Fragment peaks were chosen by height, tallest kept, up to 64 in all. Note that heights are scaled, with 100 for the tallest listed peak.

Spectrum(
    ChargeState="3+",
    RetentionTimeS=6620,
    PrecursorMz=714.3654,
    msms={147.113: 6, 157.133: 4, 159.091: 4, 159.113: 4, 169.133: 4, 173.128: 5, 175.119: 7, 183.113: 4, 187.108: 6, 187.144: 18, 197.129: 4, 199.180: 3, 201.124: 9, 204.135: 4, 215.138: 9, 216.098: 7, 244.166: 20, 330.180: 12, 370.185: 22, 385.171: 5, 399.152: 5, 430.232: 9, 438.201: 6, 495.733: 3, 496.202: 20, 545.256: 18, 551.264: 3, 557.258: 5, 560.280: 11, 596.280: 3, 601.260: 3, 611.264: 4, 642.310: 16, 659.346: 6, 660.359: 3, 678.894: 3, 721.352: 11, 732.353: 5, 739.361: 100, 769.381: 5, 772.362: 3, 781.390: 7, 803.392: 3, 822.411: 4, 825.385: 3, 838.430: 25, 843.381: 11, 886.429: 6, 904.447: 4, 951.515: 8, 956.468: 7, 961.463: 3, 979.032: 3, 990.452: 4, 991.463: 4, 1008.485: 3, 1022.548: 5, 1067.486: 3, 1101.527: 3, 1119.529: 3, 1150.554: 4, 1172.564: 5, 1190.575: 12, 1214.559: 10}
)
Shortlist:
* LSFPSAEATSQAIVPPN(deam)GEPK: 98%
Matched intensity: 68%
Bonds covered: 15 of 20
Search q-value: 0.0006
Measured neutral mass: 2140.074 Da
Stretches of unproven order: L1-S2, F3-E7
Peaks accounted for: [(147.113, "y1"), (244.166, "y2"), (187.108, "y3++"), (430.232, "y4"), (545.256, "y5"), (642.310, "y6"), (739.361, "y7"), (370.185, "y7++"), (838.430, "y8"), (951.515, "y9"), (1022.548, "y10"), (201.124, "b2"), (732.353, "b7"), (803.392, "b8"), (904.447, "b9"), (991.463, "b10"), (1119.529, "b11"), (1190.575, "b12"), (721.352, "y7-H2O"), (183.113, "b2-H2O"), (330.180, "b3-H2O"), (886.429, "b9-H2O"), (1101.527, "b11-H2O"), (1172.564, "b12-H2O"), (173.128, "a2"), (169.133, "VP-CO internal"), (197.129, "VP internal"), (216.098, "SQ internal"), (385.171, "PSAE internal"), (399.152, "PN(deam)GE internal"), (496.202, "PPN(deam)GE internal"), (557.258, "PSAEAT internal")]

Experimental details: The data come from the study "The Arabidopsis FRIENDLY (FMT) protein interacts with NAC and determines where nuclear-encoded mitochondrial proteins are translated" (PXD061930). The sample comes from Arabidopsis thaliana. Conditions of this sample: material: seedlings; time: 8 days growth, 6 h biotin labelling; medium: liquid medium; extract: streptavidin-purified biotinylated proteins, on-bead trypsin digest. The sample was digested using trypsin. Data acquired on Q Exactive Plus.